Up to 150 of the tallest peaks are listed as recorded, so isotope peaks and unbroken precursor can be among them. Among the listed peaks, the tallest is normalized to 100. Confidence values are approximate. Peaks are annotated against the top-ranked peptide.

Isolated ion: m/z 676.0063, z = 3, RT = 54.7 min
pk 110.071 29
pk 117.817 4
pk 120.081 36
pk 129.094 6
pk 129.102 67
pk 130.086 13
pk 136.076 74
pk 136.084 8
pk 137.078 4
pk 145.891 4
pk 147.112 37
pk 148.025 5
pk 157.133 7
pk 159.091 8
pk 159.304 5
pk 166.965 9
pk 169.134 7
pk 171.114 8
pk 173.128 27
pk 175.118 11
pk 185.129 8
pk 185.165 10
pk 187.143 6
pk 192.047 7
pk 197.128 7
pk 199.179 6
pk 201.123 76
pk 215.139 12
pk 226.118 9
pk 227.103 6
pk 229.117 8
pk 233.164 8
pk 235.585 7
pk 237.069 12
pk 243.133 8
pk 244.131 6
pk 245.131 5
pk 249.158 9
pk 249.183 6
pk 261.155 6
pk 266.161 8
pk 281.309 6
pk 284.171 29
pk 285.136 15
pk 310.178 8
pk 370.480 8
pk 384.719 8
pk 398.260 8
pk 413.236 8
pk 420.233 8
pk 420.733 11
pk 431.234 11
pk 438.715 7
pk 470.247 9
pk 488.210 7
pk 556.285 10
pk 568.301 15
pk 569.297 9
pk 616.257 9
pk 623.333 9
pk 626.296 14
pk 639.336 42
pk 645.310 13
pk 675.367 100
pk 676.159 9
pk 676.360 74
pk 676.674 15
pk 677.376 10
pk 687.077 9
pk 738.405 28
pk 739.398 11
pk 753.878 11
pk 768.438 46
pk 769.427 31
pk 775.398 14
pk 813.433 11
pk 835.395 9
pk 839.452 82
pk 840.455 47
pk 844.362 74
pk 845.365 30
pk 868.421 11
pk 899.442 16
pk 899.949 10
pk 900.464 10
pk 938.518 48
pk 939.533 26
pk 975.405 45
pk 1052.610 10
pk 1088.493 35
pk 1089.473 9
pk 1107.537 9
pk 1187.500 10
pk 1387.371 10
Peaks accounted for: 147.112 = y1 +K | 284.171 = y2 +H | 431.234 = y3 +F | 568.301 = y4 +H | 639.336 = y5 +A | 738.405 = y6 +V | 839.452 = y7 +T | 420.233 = y7^2+ | 938.518 = y8 +V | 899.442 = y15^2+ | 229.117 = b2 +DI | 844.362 = b7 | 975.405 = b8 +M | 488.210 = b8^2+ | 1088.493 = b9 +L | 129.102 = y1-H2O | 130.086 = y1-NH3 | 266.161 = y2-H2O | 201.123 = a2 | 171.114 = internal-VA | 244.131 = internal-DK | 245.131 = internal-ML | 285.136 = internal-HF | 110.071 = immonium H | 120.081 = immonium F | 840.455 = y7 isotope | 845.365 = b7 isotope | 899.949 = y15^2+ isotope
Best candidate: DIDKENEMLVTVAHFHK, 99%
Modifications: none
Formula: C89H140N24O28S
Theoretical neutral mass: 2024.9990 Da
Source protein: Ubiquitin carboxyl-terminal hydrolase 7 (USP7, Q93009)
Protein's organism: Homo sapiens
Neutral mass: 2024.997 Da
Stretches of unproven order: D1-I2, D3-E7

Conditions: The specimen is from Homo sapiens. Fragmented using HCD.